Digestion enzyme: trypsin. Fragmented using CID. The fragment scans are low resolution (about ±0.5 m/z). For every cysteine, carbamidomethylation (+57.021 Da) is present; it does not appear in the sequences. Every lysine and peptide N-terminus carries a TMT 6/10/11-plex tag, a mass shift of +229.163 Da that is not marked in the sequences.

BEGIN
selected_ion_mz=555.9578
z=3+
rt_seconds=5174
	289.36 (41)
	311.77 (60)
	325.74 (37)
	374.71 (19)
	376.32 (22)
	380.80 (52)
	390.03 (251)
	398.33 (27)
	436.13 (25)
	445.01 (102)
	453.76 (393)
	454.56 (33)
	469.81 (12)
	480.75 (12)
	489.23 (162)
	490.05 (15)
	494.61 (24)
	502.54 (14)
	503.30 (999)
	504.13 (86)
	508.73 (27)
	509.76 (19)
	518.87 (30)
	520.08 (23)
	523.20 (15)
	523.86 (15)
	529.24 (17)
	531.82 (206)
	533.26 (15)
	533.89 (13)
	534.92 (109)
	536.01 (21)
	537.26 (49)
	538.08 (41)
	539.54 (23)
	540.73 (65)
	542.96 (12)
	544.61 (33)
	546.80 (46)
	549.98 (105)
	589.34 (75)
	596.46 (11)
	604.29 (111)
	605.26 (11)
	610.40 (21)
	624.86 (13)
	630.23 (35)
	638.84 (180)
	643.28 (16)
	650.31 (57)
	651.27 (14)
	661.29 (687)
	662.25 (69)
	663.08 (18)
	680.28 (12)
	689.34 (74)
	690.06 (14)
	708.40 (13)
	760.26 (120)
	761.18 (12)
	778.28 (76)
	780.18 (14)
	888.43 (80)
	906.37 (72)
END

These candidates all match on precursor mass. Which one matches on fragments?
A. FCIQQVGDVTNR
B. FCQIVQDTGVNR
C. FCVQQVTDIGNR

The peptide is FCIQQVGDVTNR (A). Totals of matched b and y ions: 14 for A, 6 for B and 2 for C.

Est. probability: 99%
Assigned peaks:
503.30: b6²⁺
661.29: y6
453.76: b5²⁺
390.03: y3
531.82: b7²⁺
638.84: b9²⁺
489.23: y4
760.26: y7 or b4-H2O
604.29: y5
549.98: parent-H2O³⁺
445.01: y8²⁺
778.28: b4
589.34: b8²⁺
689.34: b10²⁺
906.37: b5
662.25: y6 isotope
650.31: b3
380.80: y7²⁺
537.26: b2
508.73: y9²⁺
490.05: y4 isotope
651.27: b3 isotope
605.26: y5 isotope